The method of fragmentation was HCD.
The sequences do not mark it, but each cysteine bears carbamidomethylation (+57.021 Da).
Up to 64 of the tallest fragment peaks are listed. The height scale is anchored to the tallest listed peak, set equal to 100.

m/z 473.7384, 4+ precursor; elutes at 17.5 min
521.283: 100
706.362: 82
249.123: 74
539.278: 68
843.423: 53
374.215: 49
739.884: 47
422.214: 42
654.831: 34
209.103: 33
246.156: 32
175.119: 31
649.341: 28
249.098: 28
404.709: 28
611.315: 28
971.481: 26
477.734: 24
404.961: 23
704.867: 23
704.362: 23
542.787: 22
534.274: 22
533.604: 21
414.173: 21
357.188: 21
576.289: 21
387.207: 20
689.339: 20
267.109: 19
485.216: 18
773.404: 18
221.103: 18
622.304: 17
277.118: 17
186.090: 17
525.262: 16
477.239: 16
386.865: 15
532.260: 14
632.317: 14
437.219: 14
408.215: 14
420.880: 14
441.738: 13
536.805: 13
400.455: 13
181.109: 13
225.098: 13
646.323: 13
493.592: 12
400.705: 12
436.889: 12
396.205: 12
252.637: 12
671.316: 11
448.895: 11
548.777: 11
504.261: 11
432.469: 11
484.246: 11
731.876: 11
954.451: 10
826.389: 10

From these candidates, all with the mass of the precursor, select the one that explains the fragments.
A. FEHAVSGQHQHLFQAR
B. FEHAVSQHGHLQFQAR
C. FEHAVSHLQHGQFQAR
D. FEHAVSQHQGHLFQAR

Pick C, FEHAVSHLQHGQFQAR. Compare the matched b and y ions: 15 for A, 17 for B, 23 for C and 15 for D.

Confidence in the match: firm, 99%
Labelled peaks: 521.283 is y4, 706.362 is y6, 249.123 is a2, 539.278 is y14^3+, 843.423 is y7, 374.215 is y3, 739.884 is y13^2+, 422.214 is y7^2+, 654.831 is y11^2+, 209.103 is int HA, 246.156 is y2, 175.119 is y1, 649.341 is y5, 249.098 is int EH-H2O, 404.709 is y14^4+, 611.315 is y10^2+, 971.481 is y8, 477.734 is y8-NH3^2+, 404.961 is y14^4+ isotope, 704.867 is y12^2+ isotope, 704.362 is y12^2+, 542.787 is y9^2+, 534.274 is y9-NH3^2+, 414.173 is b3, 357.188 is y3-NH3, 689.339 is y6-NH3, 267.109 is int EH, 485.216 is b4, 622.304 is b11^2+, 277.118 is b2, 525.262 is b9^2+, 632.317 is y5-NH3, 181.109 is int HA-CO, 225.098 is int SH, 646.323 is y11-NH3^2+, 493.592 is y13^3+, 436.889 is y11^3+, 671.316 is b6, 504.261 is y4-NH3, 954.451 is y8-NH3, 826.389 is y7-NH3